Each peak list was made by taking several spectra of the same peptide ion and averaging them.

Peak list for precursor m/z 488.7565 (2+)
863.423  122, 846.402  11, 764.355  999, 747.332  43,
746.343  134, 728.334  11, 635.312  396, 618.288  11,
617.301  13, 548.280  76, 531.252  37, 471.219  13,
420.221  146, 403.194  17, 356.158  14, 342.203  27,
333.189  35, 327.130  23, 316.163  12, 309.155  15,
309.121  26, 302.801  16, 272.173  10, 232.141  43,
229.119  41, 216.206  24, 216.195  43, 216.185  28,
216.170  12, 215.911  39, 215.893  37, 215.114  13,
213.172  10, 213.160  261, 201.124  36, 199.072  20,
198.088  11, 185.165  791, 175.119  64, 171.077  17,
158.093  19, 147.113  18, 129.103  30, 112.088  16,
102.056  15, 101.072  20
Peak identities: immonium Q 101.072, immonium E 102.056, immonium R-NH3 112.088, y1-NH3 158.093, y1 175.119, a2 185.165, int VE-CO 201.124, b2 213.160, y2-NH3 215.114, int VE 229.119, y2 232.141, y6-H2O++ 309.155, y3-NH3 316.163, y3 333.189, b3 342.203, y4-NH3 403.194, y4 420.221, y5-NH3 531.252, y5 548.280, y6-H2O 617.301, y6-NH3 618.288, y6 635.312, y7-H2O 746.343, y7-NH3 747.332, y7 764.355, y8-NH3 846.402, y8 863.423
Leading candidate: LVESQSTGR
Reliability: high, 99%
Modifications: none
Molecular formula: C39H69N13O16
Theoretical neutral mass: 975.4985 Da
Bond coverage: 8 of 8

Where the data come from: The biological material was derived from Escherichia coli. Precursors were fragmented using HCD.